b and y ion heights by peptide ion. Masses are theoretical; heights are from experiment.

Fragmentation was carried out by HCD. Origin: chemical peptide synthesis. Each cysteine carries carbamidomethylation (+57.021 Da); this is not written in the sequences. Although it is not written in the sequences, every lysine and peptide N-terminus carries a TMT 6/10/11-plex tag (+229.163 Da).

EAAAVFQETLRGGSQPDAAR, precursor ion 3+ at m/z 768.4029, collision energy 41
175.119 609 y1
246.156 60 y2
317.193 999 y3
359.213 310 b1
430.250 220 b2
432.220 20 y4
501.287 330 b3
507.757 10 y10^2+
529.273 160 y5
564.299 30 y11^2+
572.324 689 b4
614.823 80 y12^2+
657.331 30 y6
671.393 589 b5
679.345 10 y13^2+
723.401 30 b11^2+
743.374 20 y14^2+
744.363 30 y7
801.385 50 y8
816.908 10 y15^2+
818.461 140 b6
823.939 30 b14^2+
858.406 250 y9
866.442 20 y16^2+
887.968 80 b15^2+
901.961 20 y17^2+
937.479 30 y18^2+
946.520 50 b7
972.998 80 y19^2+
994.008 120 b17^2+
1029.526 20 b18^2+
1065.045 20 b19^2+
1075.562 90 b8
1176.610 10 b9

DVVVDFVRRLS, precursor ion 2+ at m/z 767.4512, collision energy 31
345.197 340 b1
375.235 130 y3
389.240 50 y6^2+
444.266 140 b2
543.334 150 b3
580.337 50 b8^2+
595.356 979 y10^2+
642.402 100 b4
658.388 300 b9^2+
714.930 270 b10^2+
757.429 999 b5
777.473 729 y6
892.500 40 y7
904.498 40 b6
1159.667 30 b8
1189.705 80 y10

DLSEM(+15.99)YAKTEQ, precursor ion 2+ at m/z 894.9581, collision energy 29
147.076 70 y1
276.119 20 y2
345.197 999 b1
377.167 30 y3
458.281 490 b2
545.313 300 b3
674.356 480 b4
706.878 350 b8^2+
734.425 280 y4
757.402 360 b9^2+
805.462 250 y5
821.391 130 b5
821.924 609 b10^2+
968.525 160 y6
984.455 60 b6
1055.492 50 b7
1115.560 50 y7
1244.603 30 y8
1331.635 60 y9
1444.719 50 y10

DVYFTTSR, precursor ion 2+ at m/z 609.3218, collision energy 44
175.119 609 y1
262.151 150 y2
345.197 999 b1
363.199 60 y3
444.266 619 b2
464.246 50 y4
607.329 460 b3
611.315 40 y5
754.397 70 b4
774.378 30 y6
855.445 20 b5
873.446 40 y7
1043.525 20 b7

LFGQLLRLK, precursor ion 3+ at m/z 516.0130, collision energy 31
323.234 80 y3^2+
343.254 380 b1
376.276 659 y1
379.776 70 y4^2+
436.318 40 y5^2+
489.360 989 y2
490.323 110 b2
528.858 190 y7^2+
529.340 599 b7^2+
547.344 190 b3
585.882 120 b8^2+
602.392 999 y8^2+
645.461 30 y3
675.403 999 b4
788.487 749 b5
901.571 180 b6

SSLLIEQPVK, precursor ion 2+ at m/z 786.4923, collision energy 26
317.202 140 b1
376.276 480 y1
404.234 150 b2
475.344 40 y2
517.318 370 b3
572.397 999 y3
630.402 659 b4
700.456 350 y4
743.486 589 b5
829.498 549 y5
872.529 549 b6
942.582 370 y6
1000.588 649 b7
1055.666 210 y7
1097.640 20 b8
1168.750 80 y8
1196.709 170 b9
1255.782 100 y9

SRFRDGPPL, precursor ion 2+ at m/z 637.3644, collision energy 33
229.155 40 y2
326.207 130 y3
383.229 100 y4
388.740 160 b4^2+
446.254 999 b5^2+
473.303 60 b2
474.764 120 b6^2+
523.291 40 b7^2+
571.817 90 b8^2+
801.425 70 y7
891.500 80 b5
948.521 50 b6

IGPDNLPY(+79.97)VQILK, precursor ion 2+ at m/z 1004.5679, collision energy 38
343.254 709 b1
376.276 999 y1
400.276 410 b2
489.360 639 y2
497.328 20 b3
585.330 60 y7^2+
602.444 280 y3
612.355 999 b4
641.872 10 y8^2+
726.398 659 b5
730.502 280 y4
829.571 140 y5
839.482 739 b6
936.535 30 b7
1169.653 559 y7
1179.565 60 b8
1278.633 60 b9
1282.737 80 y8
1396.780 130 y9
1406.692 60 b10
1511.807 30 y10
1519.776 50 b11
1608.860 30 y11
1632.860 20 b12
1665.881 50 y12